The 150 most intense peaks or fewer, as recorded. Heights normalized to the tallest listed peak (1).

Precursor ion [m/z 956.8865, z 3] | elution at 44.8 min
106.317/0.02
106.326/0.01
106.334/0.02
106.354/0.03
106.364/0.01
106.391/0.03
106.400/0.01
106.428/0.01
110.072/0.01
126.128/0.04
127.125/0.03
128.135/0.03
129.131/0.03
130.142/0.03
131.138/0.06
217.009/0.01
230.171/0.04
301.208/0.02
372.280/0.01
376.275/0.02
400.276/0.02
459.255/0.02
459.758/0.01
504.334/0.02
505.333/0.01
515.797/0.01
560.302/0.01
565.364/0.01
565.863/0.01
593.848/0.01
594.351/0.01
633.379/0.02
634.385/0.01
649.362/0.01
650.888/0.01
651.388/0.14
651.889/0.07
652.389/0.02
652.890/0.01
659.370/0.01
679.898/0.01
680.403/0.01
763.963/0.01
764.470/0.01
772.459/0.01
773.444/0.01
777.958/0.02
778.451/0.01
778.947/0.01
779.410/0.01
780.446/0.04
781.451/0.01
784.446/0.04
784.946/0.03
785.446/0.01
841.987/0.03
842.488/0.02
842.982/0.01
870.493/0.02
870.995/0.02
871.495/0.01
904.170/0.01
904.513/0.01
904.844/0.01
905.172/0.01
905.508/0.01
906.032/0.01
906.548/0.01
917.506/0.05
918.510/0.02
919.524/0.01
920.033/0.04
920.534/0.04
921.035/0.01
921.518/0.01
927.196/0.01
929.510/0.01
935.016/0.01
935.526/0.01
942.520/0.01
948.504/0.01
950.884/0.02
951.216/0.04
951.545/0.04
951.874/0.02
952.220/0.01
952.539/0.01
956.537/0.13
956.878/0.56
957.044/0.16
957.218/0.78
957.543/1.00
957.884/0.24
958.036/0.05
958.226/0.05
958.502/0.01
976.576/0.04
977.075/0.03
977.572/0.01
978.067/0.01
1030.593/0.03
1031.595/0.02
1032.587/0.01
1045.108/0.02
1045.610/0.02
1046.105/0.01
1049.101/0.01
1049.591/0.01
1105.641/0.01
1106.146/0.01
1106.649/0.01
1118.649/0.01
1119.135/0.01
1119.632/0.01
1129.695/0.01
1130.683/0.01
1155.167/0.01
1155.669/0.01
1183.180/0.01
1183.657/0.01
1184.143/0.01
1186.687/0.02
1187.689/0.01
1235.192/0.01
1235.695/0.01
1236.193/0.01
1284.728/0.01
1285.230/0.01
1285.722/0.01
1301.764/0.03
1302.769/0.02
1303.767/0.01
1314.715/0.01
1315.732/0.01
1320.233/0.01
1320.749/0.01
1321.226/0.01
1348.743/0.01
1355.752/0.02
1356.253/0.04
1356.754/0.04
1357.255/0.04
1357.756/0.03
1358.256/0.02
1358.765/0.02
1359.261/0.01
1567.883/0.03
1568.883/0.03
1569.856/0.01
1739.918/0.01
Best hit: [TMT6plex]-AVC[Carbamidomethyl]VLK[TMT6plex]GDGPVQGVIHFEQK[TMT6plex]
Estimated confidence: high, 99%
Modifications: a TMT 6/10/11-plex tag on the N-terminus, carbamidomethylation on C3, a TMT 6/10/11-plex tag on K6 and a TMT 6/10/11-plex tag on K20; Molecular formula: C121[13C]12H217N30[15N]3O34S; Monoisotopic mass: 2867.6300 Da; Mass error: +2.7 ppm; Cleavages seen: 17 of 19; Order not shown by the fragments: G7-D8, P10-V11
Peak labels: b8 2+ 651.39, b8 2+ isotope 651.89, tag reporter 131.14, y5 917.51, b14 2+ 920.03, y4 780.45, b15 2+ 976.58, y12 2+ 784.45, cleaved tag 230.17, parent-NH3 3+ isotope 951.55, tag reporter 126.13, parent-NH3 3+ 951.22, b14 2+ isotope 920.53, y12 1567.88, b15 2+ isotope 977.08, tag reporter 130.14, y12 2+ isotope 784.95, b8 1301.76, tag reporter 127.13, tag reporter 128.14, tag reporter 129.13, y6 1030.59, y12 isotope 1568.88, b12 2+ 841.99, y1 376.28, b8 2+ 2nd isotope 652.39, b16 2+ 1045.11, y3 633.38, parent-NH3 3+ 2nd isotope 951.87, b13 2+ 870.49, y2 504.33, y8 1186.69, b11 2+ 777.96, y5 isotope 918.51, y6 isotope 1031.60, b12 2+ isotope 842.49, parent-H2O 3+ 950.88, b16 2+ isotope 1045.61, b13 2+ isotope 871.00, b1 301.21, b8 isotope 1302.77, b2 400.28, y5 2+ 459.26, y4 isotope 781.45, b15 2+ 2nd isotope 977.57, b14 2+ 2nd isotope 921.04, b6 2+ 565.36, y12 2+ 2nd isotope 785.45, b9 2+ 679.90, y18 2+ isotope 1235.70, y18 2+ 1235.19, b12 2+ 2nd isotope 842.98, y16 2+ isotope 1106.15, y8 2+ 593.85, b4 659.37, y8 isotope 1187.69, b3 560.30, b16 2+ 2nd isotope 1046.11, y5 2+ isotope 459.76, b6 2+ isotope 565.86, b5 772.46, y16 2+ 1105.64, y19 2+ 1284.73, b13 2+ 2nd isotope 871.50, y6 2+ 515.80, y19 2+ 2nd isotope 1285.72, y3 isotope 634.39, b9 2+ isotope 680.40, y19 2+ isotope 1285.23, y18 2+ 2nd isotope 1236.19, b17 2+ 1118.65, y8 2+ isotope 594.35, y17 2+ isotope 1155.67, b8 2+ 3rd isotope 652.89, y9-NH3 2+ 649.36, b8 2nd isotope 1303.77, y17 2+ 1155.17, y2 isotope 505.33, immonium H 110.07, y14 1739.92, y16 2+ 2nd isotope 1106.65, b15 2+ 3rd isotope 978.07, y15 2+ 1049.10, a2 372.28

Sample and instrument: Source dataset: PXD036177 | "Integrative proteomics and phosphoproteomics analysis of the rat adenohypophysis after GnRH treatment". This one is from Rattus norvegicus. Adenohypophysis lysed in 8 M urea, reduced, alkylated, trypsin digested, TMT labelled, high-pH reverse-phase fractionated, IMAC phosphopeptide enrichment; EASY-nLC 1200 nanoLC coupled to Q Exactive HF-X, DDA, MaxQuant. Sample details: material: adenohypophysis; multiplexed conditions: negative control and GnRH (gonadorelin) treated. Digestion protease: trypsin. Fragmentation mode: HCD.